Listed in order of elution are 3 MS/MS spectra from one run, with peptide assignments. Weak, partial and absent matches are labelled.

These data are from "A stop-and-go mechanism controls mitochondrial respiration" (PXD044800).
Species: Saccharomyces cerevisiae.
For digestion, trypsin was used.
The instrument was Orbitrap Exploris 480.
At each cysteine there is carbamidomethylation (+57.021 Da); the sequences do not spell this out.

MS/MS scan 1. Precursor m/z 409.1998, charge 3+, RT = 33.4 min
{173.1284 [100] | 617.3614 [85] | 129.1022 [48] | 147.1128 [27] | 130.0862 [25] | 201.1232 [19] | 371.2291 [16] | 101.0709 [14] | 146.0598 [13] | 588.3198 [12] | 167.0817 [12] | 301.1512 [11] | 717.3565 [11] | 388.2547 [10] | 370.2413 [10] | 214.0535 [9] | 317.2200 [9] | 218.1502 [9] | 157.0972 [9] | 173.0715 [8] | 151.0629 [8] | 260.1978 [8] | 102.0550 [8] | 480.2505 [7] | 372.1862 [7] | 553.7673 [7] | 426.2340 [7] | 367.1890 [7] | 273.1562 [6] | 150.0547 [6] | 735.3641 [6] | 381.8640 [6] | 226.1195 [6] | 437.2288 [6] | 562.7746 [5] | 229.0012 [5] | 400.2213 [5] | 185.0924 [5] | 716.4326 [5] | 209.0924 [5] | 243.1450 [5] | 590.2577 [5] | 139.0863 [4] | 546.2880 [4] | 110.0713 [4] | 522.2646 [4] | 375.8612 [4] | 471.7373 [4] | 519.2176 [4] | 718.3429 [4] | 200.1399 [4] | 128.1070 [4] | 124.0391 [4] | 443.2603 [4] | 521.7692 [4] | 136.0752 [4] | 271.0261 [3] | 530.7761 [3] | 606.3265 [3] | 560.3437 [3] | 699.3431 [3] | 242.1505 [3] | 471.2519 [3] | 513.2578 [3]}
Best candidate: TM[+15.9949]NKEW[+31.9898]QLK (very likely, 90%)
Measured neutral mass: 1224.578 Da
Peak labels: 147.1128 (y1), 260.1978 (y2), 388.2547 (y3), 606.3265 (y4), 735.3641 (y5), 562.7746 (y8++), 129.1022 (y1-H2O), 130.0862 (y1-NH3), 371.2291 (y3-NH3), 717.3565 (y5-H2O), 718.3429 (y5-NH3), 480.2505 (y7-H2O++), 530.7761 (y8-CH4SO++), 553.7673 (y8-H2O++), 185.0924 (b2-CH4SO), 101.0709 (imm. Q), 102.0550 (imm. E)

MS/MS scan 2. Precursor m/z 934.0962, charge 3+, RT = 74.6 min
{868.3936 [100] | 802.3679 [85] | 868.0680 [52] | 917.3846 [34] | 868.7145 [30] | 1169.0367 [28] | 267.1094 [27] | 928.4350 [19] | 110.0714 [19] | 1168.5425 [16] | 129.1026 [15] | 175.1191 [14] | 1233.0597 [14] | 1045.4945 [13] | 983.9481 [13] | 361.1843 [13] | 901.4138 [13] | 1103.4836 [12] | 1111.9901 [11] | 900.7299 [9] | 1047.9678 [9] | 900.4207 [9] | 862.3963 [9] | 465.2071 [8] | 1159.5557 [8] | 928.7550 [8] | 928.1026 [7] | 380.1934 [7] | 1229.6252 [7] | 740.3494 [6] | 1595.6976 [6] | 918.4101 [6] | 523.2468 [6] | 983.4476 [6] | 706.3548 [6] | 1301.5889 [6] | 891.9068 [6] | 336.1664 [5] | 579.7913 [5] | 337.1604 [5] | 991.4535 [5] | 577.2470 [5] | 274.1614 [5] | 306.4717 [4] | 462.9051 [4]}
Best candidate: TPHEIQEANSVDM[+31.9898]SALKDPQTDADR (very likely, 85%)
Measured neutral mass: 2799.267 Da
Peak labels: 175.1191 (y1), 361.1843 (y3), 802.3679 (y7), 917.3846 (y8), 1045.4945 (y9), 523.2468 (y9++), 579.7913 (y10++), 1229.6252 (y11), 740.3494 (y13++), 983.4476 (y18++), 1047.9678 (y19++), 1111.9901 (y20++), 1168.5425 (y21++), 1233.0597 (y22++), 1301.5889 (y23++), 336.1664 (b3), 465.2071 (b4), 706.3548 (b6), 1103.4836 (y20-NH3++), 991.4535 (b18-NH3++), 928.1026 (parent-H2O+++), 928.4350 (parent-NH3+++), 267.1094 (int(HE)), 380.1934 (int(HEI)), 110.0714 (imm. H), 983.9481 (y18++ 13C), 1169.0367 (y21++ 13C)

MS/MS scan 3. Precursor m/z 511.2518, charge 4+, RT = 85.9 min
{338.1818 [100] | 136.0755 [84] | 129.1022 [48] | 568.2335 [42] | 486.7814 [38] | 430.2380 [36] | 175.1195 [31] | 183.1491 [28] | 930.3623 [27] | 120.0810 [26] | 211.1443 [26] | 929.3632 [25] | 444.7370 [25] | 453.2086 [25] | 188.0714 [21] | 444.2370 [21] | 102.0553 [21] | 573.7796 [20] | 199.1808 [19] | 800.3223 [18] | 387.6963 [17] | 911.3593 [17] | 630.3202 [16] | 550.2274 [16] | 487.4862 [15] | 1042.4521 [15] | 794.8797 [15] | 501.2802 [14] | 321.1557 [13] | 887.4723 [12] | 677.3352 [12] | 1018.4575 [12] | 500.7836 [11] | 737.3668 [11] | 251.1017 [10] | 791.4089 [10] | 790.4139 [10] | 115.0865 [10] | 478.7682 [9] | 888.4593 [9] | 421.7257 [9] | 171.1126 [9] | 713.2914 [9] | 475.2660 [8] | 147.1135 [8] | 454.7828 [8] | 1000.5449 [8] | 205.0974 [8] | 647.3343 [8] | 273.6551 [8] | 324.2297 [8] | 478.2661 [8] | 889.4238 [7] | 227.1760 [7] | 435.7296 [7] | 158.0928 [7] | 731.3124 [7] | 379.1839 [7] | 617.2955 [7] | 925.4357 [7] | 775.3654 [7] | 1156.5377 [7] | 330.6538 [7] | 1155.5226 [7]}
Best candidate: KGTM[+15.9949]KDPIIIESYD[-18.0106]DYR (toss-up, 45%) / KGTM[+15.9949]KDPIIIES[-18.0106]YDDYR (toss-up, 40%)
The fragments leave the site open.
Measured neutral mass: 2040.978 Da
Peak labels, assuming the first: 175.1195 (y1), 338.1818 (y2), 453.2086 (y3), 550.2274 (y4), 713.2914 (y5), 800.3223 (y6), 929.3632 (y7), 1042.4521 (y8), 1155.5226 (y9), 677.3352 (b6), 387.6963 (b7++), 887.4723 (b8), 444.2370 (b8++), 1000.5449 (b9), 500.7836 (b9++), 158.0928 (y1-NH3), 321.1557 (y2-NH3), 911.3593 (y7-H2O), 330.6538 (b6-NH3++), 379.1839 (b7-NH3++), 435.7296 (b8-NH3++), 925.4357 (b16-H2O++), 183.1491 (int(PI-CO)), 199.1808 (int(II-CO)), 211.1443 (int(PI)), 227.1760 (int(II)), 251.1017 (int(SY)), 324.2297 (int(PII)), 102.0553 (imm. E), 136.0755 (imm. Y), 930.3623 (y7 13C)